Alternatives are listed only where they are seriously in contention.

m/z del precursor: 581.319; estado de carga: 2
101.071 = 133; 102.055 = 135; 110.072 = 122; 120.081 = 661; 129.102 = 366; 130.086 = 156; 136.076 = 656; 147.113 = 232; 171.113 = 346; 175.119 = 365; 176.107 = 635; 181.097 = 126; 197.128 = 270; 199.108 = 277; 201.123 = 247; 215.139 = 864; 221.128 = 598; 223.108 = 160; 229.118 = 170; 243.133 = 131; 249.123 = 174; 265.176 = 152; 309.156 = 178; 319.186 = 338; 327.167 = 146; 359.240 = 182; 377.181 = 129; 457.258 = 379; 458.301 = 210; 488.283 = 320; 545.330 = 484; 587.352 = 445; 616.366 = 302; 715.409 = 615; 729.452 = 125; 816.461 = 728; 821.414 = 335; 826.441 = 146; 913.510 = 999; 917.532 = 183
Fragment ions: y(1)+ +R at 175.119, y(3)+ +AI at 359.240, y(4)+ +E at 488.283, y(5)+ +V at 587.352, y(6)+ +Q at 715.409, y(7)+ +T at 816.461, y(8)+ +P at 913.510, y(8)++ at 457.258, b(2)+ +FT at 249.123, a(2)+ at 221.128, int. TP-CO at 171.113, int. TP-H2O at 181.097, int. TP at 199.108, int. VE-CO at 201.123, int. VE at 229.118, int. PTQ-H2O at 309.156, int. PTQ at 327.167, imm Q at 101.071, imm E at 102.055, imm F at 120.081
Best hit: FTPTQVEAIR
Match probability: 0.99
Formula: C52H84N14O16; Theoretical neutral mass: 1160.6190 Da; Matched intensity: 55%; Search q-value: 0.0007; Species: Drosophila melanogaster

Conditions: The sample was prepared from Drosophila melanogaster. The peptides result from digestion with trypsin. How were the spectra acquired? On Q Exactive, using HCD.